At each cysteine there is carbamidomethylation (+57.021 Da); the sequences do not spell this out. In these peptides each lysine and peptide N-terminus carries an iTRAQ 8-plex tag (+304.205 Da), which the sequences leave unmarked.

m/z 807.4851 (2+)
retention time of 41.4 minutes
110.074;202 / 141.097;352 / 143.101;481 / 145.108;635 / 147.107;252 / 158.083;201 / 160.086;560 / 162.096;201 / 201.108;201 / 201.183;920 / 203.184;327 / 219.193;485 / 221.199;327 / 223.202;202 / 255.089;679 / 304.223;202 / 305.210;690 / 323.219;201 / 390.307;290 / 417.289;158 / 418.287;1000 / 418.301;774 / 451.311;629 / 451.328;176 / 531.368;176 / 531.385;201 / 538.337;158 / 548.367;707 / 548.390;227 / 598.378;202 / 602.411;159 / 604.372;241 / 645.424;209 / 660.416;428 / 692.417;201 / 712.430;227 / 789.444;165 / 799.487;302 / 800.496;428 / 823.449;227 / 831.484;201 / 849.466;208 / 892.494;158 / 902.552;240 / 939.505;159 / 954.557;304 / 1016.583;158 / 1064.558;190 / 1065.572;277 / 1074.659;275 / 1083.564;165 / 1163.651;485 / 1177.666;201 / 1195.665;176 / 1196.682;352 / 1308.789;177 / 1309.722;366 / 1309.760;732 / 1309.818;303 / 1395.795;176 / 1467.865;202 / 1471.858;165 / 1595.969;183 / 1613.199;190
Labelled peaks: 451.311 is y1, 598.378 is y2, 712.430 is y3, 954.557 is y5, 1196.682 is y7, 418.301 is b1, 531.385 is b2, 660.416 is b3, 902.552 is b5, 1016.583 is b6, 1163.651 is b7, 823.449 is y4-H2O, 1065.572 is y6-H2O, 390.307 is a1, 305.210 is whole tag
Match: LIEIENFK
Est. probability: 99%
Alternative assignments: n/a
Modified residues: only the fixed ones
Molecular formula: C61[13C]14H124N16[15N]2O20
Explained intensity: 27%
Backbone bonds with an ion: 6 of 7
Organism: Mus musculus
Stretches of unproven order: I4-E5

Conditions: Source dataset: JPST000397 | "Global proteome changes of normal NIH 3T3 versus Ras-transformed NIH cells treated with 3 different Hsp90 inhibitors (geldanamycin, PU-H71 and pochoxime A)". The sample derives from Mus musculus. Enzymatic digestion was performed using trypsin. The experiment used TripleTOF 5600 as its mass spectrometer.